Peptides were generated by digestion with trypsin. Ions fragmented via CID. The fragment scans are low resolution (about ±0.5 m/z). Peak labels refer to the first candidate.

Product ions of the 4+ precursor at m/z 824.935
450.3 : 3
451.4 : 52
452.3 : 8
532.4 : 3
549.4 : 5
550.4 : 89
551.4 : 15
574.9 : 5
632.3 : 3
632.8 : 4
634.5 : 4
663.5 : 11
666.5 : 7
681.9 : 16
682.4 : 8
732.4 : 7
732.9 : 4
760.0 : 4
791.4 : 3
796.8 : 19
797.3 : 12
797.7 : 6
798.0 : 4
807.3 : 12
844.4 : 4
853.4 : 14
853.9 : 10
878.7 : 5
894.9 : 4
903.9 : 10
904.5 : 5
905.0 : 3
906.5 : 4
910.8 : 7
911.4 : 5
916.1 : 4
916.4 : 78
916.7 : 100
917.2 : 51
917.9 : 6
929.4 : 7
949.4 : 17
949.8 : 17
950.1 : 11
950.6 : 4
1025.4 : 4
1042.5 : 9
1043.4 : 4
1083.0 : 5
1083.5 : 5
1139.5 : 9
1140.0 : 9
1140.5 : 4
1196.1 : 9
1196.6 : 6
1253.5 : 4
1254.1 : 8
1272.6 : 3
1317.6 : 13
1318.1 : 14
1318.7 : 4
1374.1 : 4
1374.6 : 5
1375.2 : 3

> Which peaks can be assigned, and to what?
451.4 is y1, 550.4 is y2, 663.5 is y3, 791.4 is y4, 906.5 is y5, 574.9 is b7 2+, 681.9 is b9 2+, 797.3 is b11 2+, 903.9 is b13 2+, 1025.4 is b15 2+, 1083.0 is b16 2+, 1139.5 is b17 2+, 1196.1 is b18 2+, 1253.5 is b19 2+, 1317.6 is b20 2+, 1374.1 is b21 2+, 532.4 is y2-H2O, 853.4 is b12 2+ or y12 2+, 452.3 is y1 isotope, 551.4 is y2 isotope

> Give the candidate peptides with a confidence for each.
QEDK[TMTpro]DDLDVTELTNEDLLDQLVK[TMTpro]
Assignment confidence: 99%
Other contenders: n/a

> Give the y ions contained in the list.
y1, y2, y3, y4 and y5.

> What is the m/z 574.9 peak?
What appears at m/z 574.9 is b7 2+, namely the first 7 residues (QEDKDDL), charge 2+.

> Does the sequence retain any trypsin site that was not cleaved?
Yes, 1: after K4.